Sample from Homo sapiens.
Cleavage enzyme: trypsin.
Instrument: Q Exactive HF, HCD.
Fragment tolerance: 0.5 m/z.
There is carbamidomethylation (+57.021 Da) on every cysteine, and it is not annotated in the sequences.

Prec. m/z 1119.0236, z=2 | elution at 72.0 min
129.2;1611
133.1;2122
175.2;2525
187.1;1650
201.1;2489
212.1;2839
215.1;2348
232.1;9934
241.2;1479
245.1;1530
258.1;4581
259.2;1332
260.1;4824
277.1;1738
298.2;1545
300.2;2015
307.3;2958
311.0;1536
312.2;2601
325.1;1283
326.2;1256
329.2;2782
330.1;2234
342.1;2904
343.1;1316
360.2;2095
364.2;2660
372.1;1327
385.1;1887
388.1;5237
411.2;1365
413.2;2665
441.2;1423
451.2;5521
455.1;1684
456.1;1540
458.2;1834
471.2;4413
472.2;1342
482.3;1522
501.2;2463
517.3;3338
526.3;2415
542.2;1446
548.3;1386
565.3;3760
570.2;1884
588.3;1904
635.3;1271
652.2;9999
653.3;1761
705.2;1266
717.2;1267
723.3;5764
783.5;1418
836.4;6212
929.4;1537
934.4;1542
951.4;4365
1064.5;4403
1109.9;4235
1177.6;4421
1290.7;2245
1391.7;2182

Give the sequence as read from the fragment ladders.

The precursor, m/z 1119.0236 with charge state 2+, has neutral mass 2236.033 Da.

y series, C-terminal end first, starting from the mass of water plus a proton (19.018):
y2 307.3: +288.3 = possibly C(+57.02) + K/Q (order not shown)
y3 364.2: +56.9 = G
y4 451.2: +87.0 = S
y5 565.3: +114.1 = N
y6 652.2: +86.9 = S
y7 723.3: +71.1 = A
y8 836.4: +113.1 = L/I
y9 951.4: +115.0 = D
y10 1064.5: +113.1 = L/I
y11 1177.6: +113.1 = L/I
y12 1290.7: +113.1 = L/I
y13 1391.7: +101.0 = T
MH+ minus the last y ion: 845.3 = a stretch of undetermined residues

The b series is read from the N-terminus and starts from a proton (1.007):
b2 260.1: +259.1 = possibly C(+57.02) + V, or K/Q + M (order not shown)
b3 388.1: +128.0 = K/Q
b4 517.3: +129.2 = E
b5 588.3: +71.0 = A
b6 717.2: +128.9 = E

Given the precursor mass, the b ion at 717.2 and the y ion at 1391.7 break bonds that are 129.1 apart: E

These singly charged ions give only part of the sequence: (259.1 Da)(K/Q)EAEETLLLDLASNSG(288.3 Da). Mass does not tell L from I, so L stands for either.

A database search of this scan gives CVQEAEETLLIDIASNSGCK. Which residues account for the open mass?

Gap 259.1 -> C(cam)V (259.099)
Gap 288.3 -> C(cam)K (288.126)
Calculated mass 2236.035 Da; observed 2236.033 Da.

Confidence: 99%
Marked peaks: 129.2 y1-H2O; 133.1 a1; 232.1 a2; 260.1 b2; 307.3 y2; 360.2 a3; 364.2 y3; 388.1 b3; 451.2 y4; 517.3 b4; 565.3 y5; 570.2 b5-H2O; 588.3 b5; 635.3 y6-NH3; 652.2 y6; 653.3 y6 iso1; 705.2 y7-H2O; 717.2 b6; 723.3 y7; 836.4 y8; 929.4 b8-H2O; 934.4 y9-NH3; 951.4 y9; 1064.5 y10; 1109.9 precursor-H2O++; 1177.6 y11; 1290.7 y12; 1391.7 y13